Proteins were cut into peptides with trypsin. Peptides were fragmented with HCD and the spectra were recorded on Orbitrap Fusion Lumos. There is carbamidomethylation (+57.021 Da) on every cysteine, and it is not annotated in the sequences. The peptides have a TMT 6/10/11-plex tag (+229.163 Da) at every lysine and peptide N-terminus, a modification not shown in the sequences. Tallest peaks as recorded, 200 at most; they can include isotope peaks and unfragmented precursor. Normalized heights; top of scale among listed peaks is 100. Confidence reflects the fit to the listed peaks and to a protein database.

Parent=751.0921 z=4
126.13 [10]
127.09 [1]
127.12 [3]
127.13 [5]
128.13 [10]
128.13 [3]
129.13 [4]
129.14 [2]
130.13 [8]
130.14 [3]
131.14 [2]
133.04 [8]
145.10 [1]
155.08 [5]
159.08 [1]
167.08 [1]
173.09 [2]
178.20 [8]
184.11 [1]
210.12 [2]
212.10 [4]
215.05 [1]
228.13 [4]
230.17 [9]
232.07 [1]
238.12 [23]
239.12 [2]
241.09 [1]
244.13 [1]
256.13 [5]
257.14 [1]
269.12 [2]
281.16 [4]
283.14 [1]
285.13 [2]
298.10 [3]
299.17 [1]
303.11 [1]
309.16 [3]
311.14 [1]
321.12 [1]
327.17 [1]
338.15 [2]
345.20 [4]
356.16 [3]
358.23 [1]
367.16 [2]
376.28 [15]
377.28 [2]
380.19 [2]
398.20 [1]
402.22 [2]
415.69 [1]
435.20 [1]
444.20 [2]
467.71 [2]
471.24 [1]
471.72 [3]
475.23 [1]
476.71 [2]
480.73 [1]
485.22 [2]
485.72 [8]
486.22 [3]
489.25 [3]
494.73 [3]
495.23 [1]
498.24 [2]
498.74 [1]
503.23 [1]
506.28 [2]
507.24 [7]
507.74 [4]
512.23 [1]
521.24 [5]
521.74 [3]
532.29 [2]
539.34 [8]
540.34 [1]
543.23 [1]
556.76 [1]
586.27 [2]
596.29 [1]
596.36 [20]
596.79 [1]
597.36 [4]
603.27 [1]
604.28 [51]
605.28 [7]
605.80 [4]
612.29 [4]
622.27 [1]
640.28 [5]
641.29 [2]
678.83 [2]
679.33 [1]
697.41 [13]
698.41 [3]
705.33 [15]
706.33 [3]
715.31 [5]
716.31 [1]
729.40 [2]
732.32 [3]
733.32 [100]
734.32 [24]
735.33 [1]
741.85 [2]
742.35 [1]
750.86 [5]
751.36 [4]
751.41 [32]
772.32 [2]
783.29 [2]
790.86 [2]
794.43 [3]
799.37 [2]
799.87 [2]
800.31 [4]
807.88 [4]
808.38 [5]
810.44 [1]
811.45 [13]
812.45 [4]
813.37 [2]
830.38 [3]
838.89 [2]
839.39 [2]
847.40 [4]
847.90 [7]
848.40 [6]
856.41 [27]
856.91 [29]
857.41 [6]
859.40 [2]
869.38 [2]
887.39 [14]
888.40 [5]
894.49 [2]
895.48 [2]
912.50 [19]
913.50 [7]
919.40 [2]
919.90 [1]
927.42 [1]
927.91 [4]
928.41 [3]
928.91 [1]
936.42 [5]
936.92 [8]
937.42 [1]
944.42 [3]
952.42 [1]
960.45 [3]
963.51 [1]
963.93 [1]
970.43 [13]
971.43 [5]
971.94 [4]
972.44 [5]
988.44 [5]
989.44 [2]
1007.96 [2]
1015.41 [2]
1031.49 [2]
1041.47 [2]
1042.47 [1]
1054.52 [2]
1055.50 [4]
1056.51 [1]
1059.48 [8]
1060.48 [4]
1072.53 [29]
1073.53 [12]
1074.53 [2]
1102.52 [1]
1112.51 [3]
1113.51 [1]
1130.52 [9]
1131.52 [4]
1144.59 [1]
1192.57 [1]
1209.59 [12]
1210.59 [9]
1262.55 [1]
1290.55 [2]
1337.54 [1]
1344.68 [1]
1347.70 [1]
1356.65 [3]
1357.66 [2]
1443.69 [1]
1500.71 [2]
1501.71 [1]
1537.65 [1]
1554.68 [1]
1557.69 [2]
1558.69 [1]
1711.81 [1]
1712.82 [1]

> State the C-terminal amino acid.
The residue is lysine (K).

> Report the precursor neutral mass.
It comes to 3000.339 Da, via (m/z − 1.00728) × 4.

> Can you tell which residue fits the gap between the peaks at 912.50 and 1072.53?
The spacing comes out at 160.03. That corresponds to cysteine (C) with carbamidomethylation, residue mass 160.03.

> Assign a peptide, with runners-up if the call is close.
DGSDEPGTAACPNGSFHCTNTGYK
P(correct): 99%

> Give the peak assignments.
b5+ (733.32) | b4+ (604.28) | y7+ (1072.53) | y13++ M+1 (856.91) | y13++ (856.41) | b5+ M+1 (734.32) | int(PGT-H2O) (238.12) | y3+ (596.36) | y6+ (912.50) | y1+ (376.28) | a5+ (705.33) | b7+ (887.39) | y4+ (697.41) | b8-H2O+ (970.43) | y5+ (811.45) | y7+ M+1 (1073.53) | y8+ (1209.59) | reporter ion (126.13) | reporter ion (128.13) | y8+ M+1 (1210.59) | cleaved tag (230.17) | b10+ (1130.52) | b9+ (1059.48) | reporter ion (130.13) | immonium C(cam) (133.04) | y2+ (539.34) | y14++ M+1 (936.92) | y13-NH3++ (847.90) | y6+ M+1 (913.50) | b4+ M+1 (605.28) | y13-NH3++ M+1 (848.40) | y13++ M+2 (857.41) | b5-H2O+ (715.31) | y14++ (936.42) | b8+ (988.44) | reporter ion (127.13) | int(PNGSFH) (640.28) | b8-H2O+ M+1 (971.43) | int(PG) (155.08) | b7+ M+1 (888.40) | b8-H2O+ M+2 (972.44) | int(PGT) (256.13) | y12++ M+1 (808.38) | y14-NH3++ (927.91) | y5+ M+1 (812.45) | b10+ M+1 (1131.52) | int(PN) (212.10) | y3+ M+1 (597.36) | reporter ion (129.13) | y12++ (807.88) | y7-NH3+ (1055.50) | b9+ M+1 (1060.48) | y13-H2O++ (847.40) | b1+ (345.20) | reporter ion (128.13) | reporter ion (130.14) | y14-NH3++ M+1 (928.41) | b3+ (489.25) | y4+ M+1 (698.41) | y9+ (1356.65) | a8+ (960.45) | reporter ion (127.12) | int(PNGS) (356.16) | a5+ M+1 (706.33) | int(HC) (298.10) | b10-H2O+ (1112.51) | b6+ (830.38) | y5-NH3+ (794.43) | b9-H2O+ (1041.47) | reporter ion (129.14) | y9++ (678.83) | y1+ M+1 (377.28) | b4-H2O+ (586.27) | y12-NH3++ (799.37) | reporter ion (131.14) | b7-H2O+ (869.38) | y7+ M+2 (1074.53) | y9+ M+1 (1357.66) | b8+ M+1 (989.44) | y12-NH3++ M+1 (799.87) | b2+ (402.22) | y6-NH3+ (895.48) | y7-H2O+ (1054.52) | int(PGT-H2O) M+1 (239.12) | int(PNG) (269.12) | b11+ (1290.55) | int(PNGSFH) M+1 (641.29) | y6-H2O+ (894.49) | y11+ (1500.71) | int(FH) (285.13) | a7+ (859.40) | y11-H2O++ (741.85) | int(TA) (173.09) | a9+ (1031.49) | y13+ (1711.81) | int(PN-CO) (184.11) | a11+ (1262.55) | b3-H2O+ (471.24) | y8-NH3++ (596.79) | int(PGTAA) (398.20) | y2+ M+1 (540.34) | b5+ M+2 (735.33) | y7-NH3+ M+1 (1056.51) | int(PGTA) (327.17) | y14++ M+2 (937.42) | y8-NH3+ (1192.57) | int(AAC) (303.11) | int(PNGSF) (503.23) | a10+ (1102.52) | int(PG-CO) (127.09) | y14-H2O++ (927.42) | y13+ M+1 (1712.82) | int(TA-CO) (145.10) | y9++ M+1 (679.33) | b5-H2O+ M+1 (716.31) | y8-H2O++ (596.29) | y11-H2O++ M+1 (742.35) | b9-H2O+ M+1 (1042.47) | b10-H2O+ M+1 (1113.51) | y10+ (1443.69) | int(FH-CO) (257.14) | int(GT) (159.08) | y11+ M+1 (1501.71) | int(AC) (232.07) | int(TAA) (244.13) | y14-NH3++ M+2 (928.91)

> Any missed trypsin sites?
None present.

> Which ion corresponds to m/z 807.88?
The ion at m/z 807.88 is y12++, corresponding to the last 12 residues (NGSFHCTNTGYK), charge 2+.

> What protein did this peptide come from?
Glucosidase 2 subunit beta (Prkcsh, O08795), residues 60 to 83.

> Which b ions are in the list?
b1, b2, b3, b4, b5, b6, b7, b8, b9, b10 and b11.